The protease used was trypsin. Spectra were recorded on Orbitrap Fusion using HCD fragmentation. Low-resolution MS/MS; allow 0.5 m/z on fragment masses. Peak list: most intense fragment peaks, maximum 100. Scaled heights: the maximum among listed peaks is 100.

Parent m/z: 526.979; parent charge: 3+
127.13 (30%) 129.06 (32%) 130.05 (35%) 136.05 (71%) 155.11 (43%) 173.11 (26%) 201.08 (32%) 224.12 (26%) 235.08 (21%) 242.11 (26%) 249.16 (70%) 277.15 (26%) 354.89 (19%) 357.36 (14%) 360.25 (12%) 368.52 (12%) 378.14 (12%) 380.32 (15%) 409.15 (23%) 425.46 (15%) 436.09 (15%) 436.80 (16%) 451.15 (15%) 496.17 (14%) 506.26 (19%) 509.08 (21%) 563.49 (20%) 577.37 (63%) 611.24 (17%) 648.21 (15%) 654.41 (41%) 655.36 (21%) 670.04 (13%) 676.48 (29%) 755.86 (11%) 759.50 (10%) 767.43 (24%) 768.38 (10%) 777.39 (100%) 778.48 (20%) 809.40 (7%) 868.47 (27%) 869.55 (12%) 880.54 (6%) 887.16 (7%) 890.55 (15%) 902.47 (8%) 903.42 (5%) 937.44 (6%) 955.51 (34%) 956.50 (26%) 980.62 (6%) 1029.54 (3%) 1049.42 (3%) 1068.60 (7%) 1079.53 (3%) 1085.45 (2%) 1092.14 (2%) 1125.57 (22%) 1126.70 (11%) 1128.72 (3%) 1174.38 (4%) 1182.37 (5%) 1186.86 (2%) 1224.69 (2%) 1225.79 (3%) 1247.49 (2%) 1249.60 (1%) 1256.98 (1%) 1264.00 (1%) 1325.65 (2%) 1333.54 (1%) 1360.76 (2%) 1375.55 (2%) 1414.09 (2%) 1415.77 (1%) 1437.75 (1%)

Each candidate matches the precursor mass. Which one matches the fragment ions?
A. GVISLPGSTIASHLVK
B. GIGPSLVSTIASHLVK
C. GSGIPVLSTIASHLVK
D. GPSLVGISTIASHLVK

D = GPSLVGISTIASHLVK. Matched b and y ions stand at 10 for A, 9 for B, 9 for C and 15 for D.

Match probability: 0.99
Marked peaks: 249.16 (y4^2); 155.11 (b2); 654.41 (y6); 130.05 (y1-NH3); 955.51 (y9); 129.06 (y1-H2O); 127.13 (a2); 868.47 (y8); 242.11 (b3); 224.12 (b3-H2O); 956.50 (y9 iso1); 767.43 (y7); 409.15 (y12^3); 1125.57 (y11); 655.36 (y6 iso1); 563.49 (y11^2); 611.24 (b13^2); 496.17 (y4); 869.55 (y8 iso1); 1126.70 (y11 iso1); 768.38 (y7 iso1); 1068.60 (y10); 937.44 (y9-H2O); 1224.69 (y12)